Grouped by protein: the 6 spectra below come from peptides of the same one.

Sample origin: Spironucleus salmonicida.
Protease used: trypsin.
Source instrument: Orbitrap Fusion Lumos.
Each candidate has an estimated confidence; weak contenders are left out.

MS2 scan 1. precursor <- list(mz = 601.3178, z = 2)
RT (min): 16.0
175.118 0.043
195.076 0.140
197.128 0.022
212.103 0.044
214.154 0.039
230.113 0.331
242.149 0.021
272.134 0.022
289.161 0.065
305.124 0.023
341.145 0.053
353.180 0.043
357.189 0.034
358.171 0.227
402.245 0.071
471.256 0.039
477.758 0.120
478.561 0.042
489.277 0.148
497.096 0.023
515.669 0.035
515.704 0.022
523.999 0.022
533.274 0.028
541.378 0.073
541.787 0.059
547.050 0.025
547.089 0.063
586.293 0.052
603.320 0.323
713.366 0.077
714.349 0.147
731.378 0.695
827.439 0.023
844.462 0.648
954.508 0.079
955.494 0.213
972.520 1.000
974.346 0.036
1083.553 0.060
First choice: TQQIQNSINR, probability 0.99
Labelled peaks: y1 = 175.118, y2 = 289.161, y3 = 402.245, y4 = 489.277, y5 = 603.320, y6 = 731.378, y7 = 844.462, y8 = 972.520, b2 = 230.113, b3 = 358.171, b4 = 471.256, y2-17 = 272.134, y5-17 = 586.293, y6-17 = 714.349, y6-18^2 = 357.189, y7-17 = 827.439, y8-18 = 954.508, y8-17 = 955.494, y8-18^2 = 477.758, y9-17 = 1083.553, y9-18^2 = 541.787, b2-18 = 212.103, b3-17 = 341.145, internal QI-28 = 214.154, internal QI = 242.149

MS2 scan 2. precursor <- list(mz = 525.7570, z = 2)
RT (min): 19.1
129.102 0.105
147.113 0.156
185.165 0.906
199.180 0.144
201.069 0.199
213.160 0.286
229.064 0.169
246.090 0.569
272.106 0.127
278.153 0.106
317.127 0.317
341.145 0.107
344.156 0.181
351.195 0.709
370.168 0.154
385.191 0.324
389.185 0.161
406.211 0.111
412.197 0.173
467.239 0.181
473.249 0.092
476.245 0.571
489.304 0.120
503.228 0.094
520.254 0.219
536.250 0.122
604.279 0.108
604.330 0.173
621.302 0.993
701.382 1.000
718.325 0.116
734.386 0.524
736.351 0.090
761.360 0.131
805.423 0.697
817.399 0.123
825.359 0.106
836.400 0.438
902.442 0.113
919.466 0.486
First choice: MNALTNQMK, probability 0.99
Labelled peaks: y1 = 147.113, y2 = 278.153, y3 = 406.211, y4 = 520.254, y5 = 621.302, y6 = 734.386, y7 = 805.423, y8 = 919.466, b2 = 246.090, b3 = 317.127, y1-18 = 129.102, y3-17 = 389.185, y4-17 = 503.228, y5-17 = 604.279, y8-17 = 902.442, b2-17 = 229.064, b4-18 = 412.197, internal TNQ = 344.156

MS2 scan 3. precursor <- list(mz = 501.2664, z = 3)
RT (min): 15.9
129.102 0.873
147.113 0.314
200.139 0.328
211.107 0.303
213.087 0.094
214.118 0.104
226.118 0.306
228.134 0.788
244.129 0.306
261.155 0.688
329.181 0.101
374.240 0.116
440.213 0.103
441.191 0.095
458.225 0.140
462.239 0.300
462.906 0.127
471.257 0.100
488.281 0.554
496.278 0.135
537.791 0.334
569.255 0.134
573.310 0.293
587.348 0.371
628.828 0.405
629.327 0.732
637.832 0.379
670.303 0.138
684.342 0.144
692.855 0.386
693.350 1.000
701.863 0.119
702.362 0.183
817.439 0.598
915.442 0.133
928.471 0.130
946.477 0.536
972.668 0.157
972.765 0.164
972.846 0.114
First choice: VQEAKETEVNINK, probability 0.99
Labelled peaks: y1 = 147.113, y2 = 261.155, y3 = 374.240, y4 = 488.281, y5 = 587.348, y7 = 817.439, y8 = 946.477, y9^2 = 537.791, y10^2 = 573.310, y11^2 = 637.832, y12^2 = 701.863, b2 = 228.134, b8 = 915.442, b8^2 = 458.225, y1-18 = 129.102, y2-17 = 244.129, y4-17 = 471.257, y8-18 = 928.471, y11-18^2 = 628.828, y12-18^2 = 692.855, y12-17^2 = 693.350, b2-17 = 211.107, a2 = 200.139, a3 = 329.181, internal VN = 214.118, y12^2 iso1 = 702.362

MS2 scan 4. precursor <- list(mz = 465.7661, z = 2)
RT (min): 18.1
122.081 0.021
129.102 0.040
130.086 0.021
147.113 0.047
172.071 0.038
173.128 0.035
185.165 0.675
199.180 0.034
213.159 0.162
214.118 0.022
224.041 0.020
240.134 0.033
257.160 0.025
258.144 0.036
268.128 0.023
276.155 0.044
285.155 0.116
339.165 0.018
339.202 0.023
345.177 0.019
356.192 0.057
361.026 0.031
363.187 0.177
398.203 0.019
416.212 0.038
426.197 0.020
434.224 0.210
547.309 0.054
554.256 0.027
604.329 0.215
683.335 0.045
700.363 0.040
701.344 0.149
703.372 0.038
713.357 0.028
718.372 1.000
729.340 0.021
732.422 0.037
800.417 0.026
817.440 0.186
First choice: LVNGLASEK, probability 0.99
Labelled peaks: y1 = 147.113, y2 = 276.155, y3 = 363.187, y4 = 434.224, y5 = 547.309, y6 = 604.329, y7 = 718.372, y8 = 817.440, b2 = 213.159, y1-18 = 129.102, y1-17 = 130.086, y2-18 = 258.144, y3-18 = 345.177, y4-18 = 416.212, y7-18 = 700.363, y7-17 = 701.344, y8-17 = 800.417, a2 = 185.165, internal NG = 172.071, internal VN = 214.118, internal NGL = 285.155, internal NGLA = 356.192

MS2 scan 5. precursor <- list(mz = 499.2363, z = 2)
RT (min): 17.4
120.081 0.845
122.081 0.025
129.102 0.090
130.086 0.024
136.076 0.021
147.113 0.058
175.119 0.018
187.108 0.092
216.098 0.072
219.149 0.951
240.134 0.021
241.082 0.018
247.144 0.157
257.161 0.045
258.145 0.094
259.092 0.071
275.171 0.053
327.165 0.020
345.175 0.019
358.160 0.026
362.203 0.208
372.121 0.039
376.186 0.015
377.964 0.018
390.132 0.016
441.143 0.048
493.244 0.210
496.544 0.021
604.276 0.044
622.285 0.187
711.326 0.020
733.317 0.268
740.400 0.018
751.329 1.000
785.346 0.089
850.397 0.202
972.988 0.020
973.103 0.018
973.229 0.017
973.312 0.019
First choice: FVEEMSQK, probability 0.99
Labelled peaks: y1 = 147.113, y2 = 275.171, y3 = 362.203, y4 = 493.244, y5 = 622.285, y6 = 751.329, y7 = 850.397, b2 = 247.144, b3 = 376.186, y1-18 = 129.102, y1-17 = 130.086, y2-18 = 257.161, y2-17 = 258.145, y3-17 = 345.175, y5-18 = 604.276, y6-18 = 733.317, a2 = 219.149, internal SQ = 216.098, internal EE-18 = 241.082, internal EE = 259.092, internal VEE = 358.160, internal EEM-18 = 372.121, internal EEM = 390.132, imm(F) = 120.081

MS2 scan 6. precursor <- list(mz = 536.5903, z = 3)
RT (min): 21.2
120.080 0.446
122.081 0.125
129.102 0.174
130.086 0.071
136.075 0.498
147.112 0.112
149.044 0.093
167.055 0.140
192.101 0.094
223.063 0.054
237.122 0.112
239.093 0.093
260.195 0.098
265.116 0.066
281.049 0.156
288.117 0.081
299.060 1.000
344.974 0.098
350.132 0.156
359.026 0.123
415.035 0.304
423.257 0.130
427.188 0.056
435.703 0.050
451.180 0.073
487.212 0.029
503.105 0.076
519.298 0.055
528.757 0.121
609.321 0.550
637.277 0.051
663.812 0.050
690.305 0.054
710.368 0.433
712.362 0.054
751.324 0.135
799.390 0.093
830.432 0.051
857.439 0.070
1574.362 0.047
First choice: YTKDENFTGEYIK, probability 0.99
Labelled peaks: y1 = 147.112, y2 = 260.195, y3 = 423.257, y5 = 609.321, y6 = 710.368, y7 = 857.439, b2 = 265.116, b5 = 637.277, b6 = 751.324, y1-18 = 129.102, y1-17 = 130.086, y11-17^2 = 663.812, a2 = 237.122, internal TGE = 288.117, internal GEY = 350.132, internal TGEY = 451.180, internal KDEN = 487.212, imm(F) = 120.080, imm(Y) = 136.075

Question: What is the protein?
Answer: Dynein heavy chain (SS50377_11139, V6M597).